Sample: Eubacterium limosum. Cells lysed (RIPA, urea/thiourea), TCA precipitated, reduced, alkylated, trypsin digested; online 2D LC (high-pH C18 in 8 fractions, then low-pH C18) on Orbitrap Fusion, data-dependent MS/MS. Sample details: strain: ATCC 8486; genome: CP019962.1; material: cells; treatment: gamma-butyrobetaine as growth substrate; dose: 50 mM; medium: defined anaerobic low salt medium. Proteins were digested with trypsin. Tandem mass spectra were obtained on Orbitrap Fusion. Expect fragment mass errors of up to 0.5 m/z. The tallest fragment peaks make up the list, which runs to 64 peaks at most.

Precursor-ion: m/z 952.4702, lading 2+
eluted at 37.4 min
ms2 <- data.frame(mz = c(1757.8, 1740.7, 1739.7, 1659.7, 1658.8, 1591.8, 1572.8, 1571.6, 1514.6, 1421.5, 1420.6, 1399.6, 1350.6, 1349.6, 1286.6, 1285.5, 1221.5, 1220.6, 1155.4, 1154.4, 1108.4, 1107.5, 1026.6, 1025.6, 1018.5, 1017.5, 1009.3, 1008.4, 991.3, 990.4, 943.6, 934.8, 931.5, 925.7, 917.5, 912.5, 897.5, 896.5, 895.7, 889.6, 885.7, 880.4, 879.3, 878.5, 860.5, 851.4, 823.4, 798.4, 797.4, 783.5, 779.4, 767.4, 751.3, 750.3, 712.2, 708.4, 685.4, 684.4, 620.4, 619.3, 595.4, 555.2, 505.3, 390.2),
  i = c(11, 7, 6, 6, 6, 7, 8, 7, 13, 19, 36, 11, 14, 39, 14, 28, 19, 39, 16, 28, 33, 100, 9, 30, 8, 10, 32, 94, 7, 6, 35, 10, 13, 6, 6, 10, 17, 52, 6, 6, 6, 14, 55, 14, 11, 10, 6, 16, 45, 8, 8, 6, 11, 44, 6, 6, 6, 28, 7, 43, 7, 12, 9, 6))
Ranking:
- LAEGLAEIVEEMNDGSVK (prob. 0.99)
Modifications: none; Precursor mass error: +0.7 ppm; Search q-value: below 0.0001; Taxon: Eubacterium limosum; Precursor neutral mass: 1902.926 Da; Order not shown by the fragments: L1-A2, E3-G4
Fragment ions: 390.2 -> y4, 505.3 -> y5, 555.2 -> b6, 619.3 -> y6, 620.4 -> y6 M+1, 684.4 -> b7, 685.4 -> b7 M+1, 750.3 -> y7, 751.3 -> y7 M+1, 767.4 -> y14^2, 779.4 -> b8-H2O, 797.4 -> b8, 798.4 -> b8 M+1, 851.4 -> y16-H2O^2, 860.5 -> y16^2, 878.5 -> b9-H2O, 879.3 -> y8, 880.4 -> y8 M+1, 896.5 -> b9, 897.5 -> b9 M+1, 943.6 -> precursor-H2O^2, 990.4 -> y9-H2O, 991.3 -> y9-NH3, 1008.4 -> y9, 1009.3 -> y9 M+1, 1025.6 -> b10, 1026.6 -> b10 M+1, 1107.5 -> y10, 1108.4 -> y10 M+1, 1154.4 -> b11, 1155.4 -> b11 M+1, 1220.6 -> y11, 1221.5 -> y11 M+1, 1285.5 -> b12, 1286.6 -> b12 M+1, 1349.6 -> y12, 1350.6 -> y12 M+1, 1399.6 -> b13, 1420.6 -> y13, 1421.5 -> y13 M+1, 1514.6 -> b14, 1571.6 -> b15, 1572.8 -> y15-H2O, 1658.8 -> b16, 1659.7 -> b16 M+1, 1739.7 -> b17-H2O, 1757.8 -> b17